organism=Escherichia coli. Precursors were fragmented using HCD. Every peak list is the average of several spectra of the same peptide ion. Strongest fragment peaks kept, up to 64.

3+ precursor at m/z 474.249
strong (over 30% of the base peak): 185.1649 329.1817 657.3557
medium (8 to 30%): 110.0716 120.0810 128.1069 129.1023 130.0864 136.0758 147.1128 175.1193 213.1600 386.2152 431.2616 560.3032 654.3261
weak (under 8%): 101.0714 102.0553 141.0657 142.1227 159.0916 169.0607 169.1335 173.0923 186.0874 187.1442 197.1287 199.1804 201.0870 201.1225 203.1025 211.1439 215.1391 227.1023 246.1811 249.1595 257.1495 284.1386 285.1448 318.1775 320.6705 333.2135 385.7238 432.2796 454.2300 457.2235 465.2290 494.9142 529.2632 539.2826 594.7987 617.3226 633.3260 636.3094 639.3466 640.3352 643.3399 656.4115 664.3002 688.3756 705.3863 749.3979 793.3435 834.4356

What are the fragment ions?
147.1128: y1 +K; 246.1811: y2 +V; 333.2135: y3 +S; 432.2796: y4 +V; 705.3863: y6 +SW; 834.4356: y7 +E; 539.2826: y9 2+ +DK; 654.3261: y11 2+ +TE; 215.1391: b2 +LT; 129.1023: y1-H2O; 130.0864: y1-NH3; 594.7987: y10-H2O 2+; 197.1287: b2-H2O; 187.1442: a2; 102.0553: immonium E; 159.0916: immonium W

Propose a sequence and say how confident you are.
LTEDKESWVSVK
Assignment confidence: 0.99
Competing matches: -